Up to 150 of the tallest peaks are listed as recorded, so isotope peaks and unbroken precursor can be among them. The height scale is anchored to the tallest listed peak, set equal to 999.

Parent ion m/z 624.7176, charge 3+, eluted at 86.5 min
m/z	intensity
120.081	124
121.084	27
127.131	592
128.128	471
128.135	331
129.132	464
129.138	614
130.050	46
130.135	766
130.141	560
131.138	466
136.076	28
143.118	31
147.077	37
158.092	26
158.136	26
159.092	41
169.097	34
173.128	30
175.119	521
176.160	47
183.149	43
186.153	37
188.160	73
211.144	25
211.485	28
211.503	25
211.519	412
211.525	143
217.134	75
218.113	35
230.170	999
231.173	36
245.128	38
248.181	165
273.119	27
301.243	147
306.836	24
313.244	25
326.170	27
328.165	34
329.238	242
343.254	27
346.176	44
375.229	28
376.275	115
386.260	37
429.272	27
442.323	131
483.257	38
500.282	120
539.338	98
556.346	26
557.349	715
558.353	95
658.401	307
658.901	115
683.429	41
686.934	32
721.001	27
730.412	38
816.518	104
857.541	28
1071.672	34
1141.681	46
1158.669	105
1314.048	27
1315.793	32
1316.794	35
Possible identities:
* [TMT6plex]-VLDPFTIK[TMT6plex]PLDR [0.99]
Calculated mass: 1871.1286 Da; Bonds covered: 7 of 11; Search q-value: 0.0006; Protein: Transketolase (Tkt, P40142); Residues: 531-542; Taxon: Mus musculus; Measured neutral mass: 1871.131 Da
Fragment matches: [(230.17, "cleaved tag"), (130.14, "tag reporter"), (557.35, "b3"), (129.14, "tag reporter"), (127.13, "tag reporter"), (130.14, "tag reporter"), (175.12, "y1"), (128.13, "tag reporter"), (131.14, "tag reporter"), (129.13, "tag reporter"), (128.14, "tag reporter"), (658.40, "y9^2"), (329.24, "b1"), (301.24, "a1"), (442.32, "b2"), (120.08, "Imm-F"), (500.28, "y4"), (658.90, "y9^2 iso1"), (816.52, "PFTIK[TMT6plex] internal"), (539.34, "b3-H2O"), (558.35, "b3 iso1"), (217.13, "PF-CO internal"), (346.18, "PFT internal"), (183.15, "PL-CO internal"), (683.43, "K[TMT6plex]PLD internal"), (483.26, "y4-NH3"), (245.13, "PF internal"), (231.17, "cleaved tag iso1"), (1316.79, "y9 iso1"), (1071.67, "y7"), (328.17, "PFT-H2O internal"), (686.93, "b8^2"), (1315.79, "y9"), (857.54, "y5"), (429.27, "y5^2"), (326.17, "LDP internal"), (273.12, "y2-NH3"), (121.08, "Imm-F iso1"), (158.09, "y1-NH3"), (211.14, "PL internal")]

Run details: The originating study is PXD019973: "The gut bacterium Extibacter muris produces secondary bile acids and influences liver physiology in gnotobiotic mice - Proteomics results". Organism of origin: Mus musculus. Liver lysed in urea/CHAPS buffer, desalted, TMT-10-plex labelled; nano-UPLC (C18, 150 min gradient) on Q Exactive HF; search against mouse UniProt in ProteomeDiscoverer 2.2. Sample conditions: material: liver. Proteolysis: trypsin. Data acquired on Q Exactive HF.